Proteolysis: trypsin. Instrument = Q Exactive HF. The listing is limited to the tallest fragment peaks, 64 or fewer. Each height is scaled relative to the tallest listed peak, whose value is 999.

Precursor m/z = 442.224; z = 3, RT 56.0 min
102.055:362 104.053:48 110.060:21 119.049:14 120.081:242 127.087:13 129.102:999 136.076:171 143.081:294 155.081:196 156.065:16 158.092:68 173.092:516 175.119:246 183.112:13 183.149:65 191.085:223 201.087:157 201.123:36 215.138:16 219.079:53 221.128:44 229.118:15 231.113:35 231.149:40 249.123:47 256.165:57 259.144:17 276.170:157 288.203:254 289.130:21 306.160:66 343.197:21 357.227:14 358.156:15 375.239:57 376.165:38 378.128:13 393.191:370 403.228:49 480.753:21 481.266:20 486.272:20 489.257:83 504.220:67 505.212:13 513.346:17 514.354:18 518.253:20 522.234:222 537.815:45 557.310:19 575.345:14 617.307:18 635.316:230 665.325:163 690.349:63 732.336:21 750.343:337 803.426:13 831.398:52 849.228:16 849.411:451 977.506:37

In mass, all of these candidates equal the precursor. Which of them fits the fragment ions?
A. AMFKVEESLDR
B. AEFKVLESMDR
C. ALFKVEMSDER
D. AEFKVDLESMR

(D)

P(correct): 99%
Labelled peaks: 175.119: y1+; 306.160: y2+; 393.191: y3+; 522.234: y4+; 635.316: y5+; 750.343: y6+; 849.411: y7+; 977.506: y8+; 489.257: y8++; 201.087: b2+; 690.349: b6+; 803.426: b7+; 158.092: y1-NH3+; 289.130: y2-NH3+; 376.165: y3-NH3+; 504.220: y4-H2O+; 505.212: y4-NH3+; 617.307: y5-H2O+; 732.336: y6-H2O+; 831.398: y7-H2O+; 557.310: b5-H2O+; 173.092: a2+; 191.085: internal-SM-CO; 201.123: internal-DL-CO; 219.079: internal-SM; 229.118: internal-DL; 276.170: internal-FK; 343.197: internal-KVD; 375.239: internal-FKV; 102.055: immonium E; 104.053: immonium M; 120.081: immonium F